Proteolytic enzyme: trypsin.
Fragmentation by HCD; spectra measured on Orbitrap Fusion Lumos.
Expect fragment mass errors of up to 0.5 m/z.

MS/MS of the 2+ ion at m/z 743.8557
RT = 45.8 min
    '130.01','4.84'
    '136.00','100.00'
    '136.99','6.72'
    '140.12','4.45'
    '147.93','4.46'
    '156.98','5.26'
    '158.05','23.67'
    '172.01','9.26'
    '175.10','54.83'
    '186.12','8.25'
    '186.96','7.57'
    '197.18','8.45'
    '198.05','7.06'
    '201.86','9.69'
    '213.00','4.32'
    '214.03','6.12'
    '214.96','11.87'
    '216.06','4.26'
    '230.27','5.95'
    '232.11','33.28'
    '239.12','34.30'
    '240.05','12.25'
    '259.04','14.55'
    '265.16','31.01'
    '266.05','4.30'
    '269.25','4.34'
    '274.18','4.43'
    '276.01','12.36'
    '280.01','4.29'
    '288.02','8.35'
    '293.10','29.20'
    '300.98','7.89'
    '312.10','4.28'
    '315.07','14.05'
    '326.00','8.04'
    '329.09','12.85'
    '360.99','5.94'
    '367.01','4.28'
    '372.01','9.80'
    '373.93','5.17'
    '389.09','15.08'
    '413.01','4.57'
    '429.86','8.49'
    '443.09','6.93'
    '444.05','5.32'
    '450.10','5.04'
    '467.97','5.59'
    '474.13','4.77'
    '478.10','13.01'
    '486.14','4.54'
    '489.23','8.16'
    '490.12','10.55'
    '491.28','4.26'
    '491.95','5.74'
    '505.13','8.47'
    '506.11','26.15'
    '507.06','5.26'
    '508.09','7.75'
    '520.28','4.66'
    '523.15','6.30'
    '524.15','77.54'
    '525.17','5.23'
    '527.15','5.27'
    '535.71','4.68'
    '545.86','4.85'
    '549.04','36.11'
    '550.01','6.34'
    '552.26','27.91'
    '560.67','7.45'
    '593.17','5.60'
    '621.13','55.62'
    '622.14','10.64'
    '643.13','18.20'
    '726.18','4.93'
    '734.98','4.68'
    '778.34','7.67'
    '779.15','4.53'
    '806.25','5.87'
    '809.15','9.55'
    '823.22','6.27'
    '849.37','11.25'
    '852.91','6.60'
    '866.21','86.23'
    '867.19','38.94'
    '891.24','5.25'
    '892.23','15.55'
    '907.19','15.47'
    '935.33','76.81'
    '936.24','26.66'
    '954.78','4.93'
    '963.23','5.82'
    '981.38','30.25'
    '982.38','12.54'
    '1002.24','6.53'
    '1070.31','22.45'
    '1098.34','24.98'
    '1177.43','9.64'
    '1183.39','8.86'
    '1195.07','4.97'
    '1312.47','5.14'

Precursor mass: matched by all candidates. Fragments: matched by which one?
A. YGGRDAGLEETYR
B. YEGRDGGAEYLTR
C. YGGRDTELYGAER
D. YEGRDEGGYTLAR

B. Matches among the b and y ions: 6 for A, 19 for B, 8 for C and 9 for D.

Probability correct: 0.99
Fragment ions: {"y1": 175.10, "y2": 276.01, "y3": 389.09, "y4": 552.26, "y8": 866.21, "y9": 981.38, "b2": 293.10, "b4": 506.11, "b5": 621.13, "b8": 806.25, "b9": 935.33, "b10": 1098.34, "b12": 1312.47, "y1-H2O": 156.98, "y1-NH3": 158.05, "y2-NH3": 259.04, "y8-NH3": 849.37, "y11-NH3": 1177.43, "b4-NH3": 489.23, "a2": 265.16, "a4": 478.10, "a5": 593.17, "b4 13C": 507.06, "b5 13C": 622.14, "y8 13C": 867.19, "b9 13C": 936.24, "y9 13C": 982.38}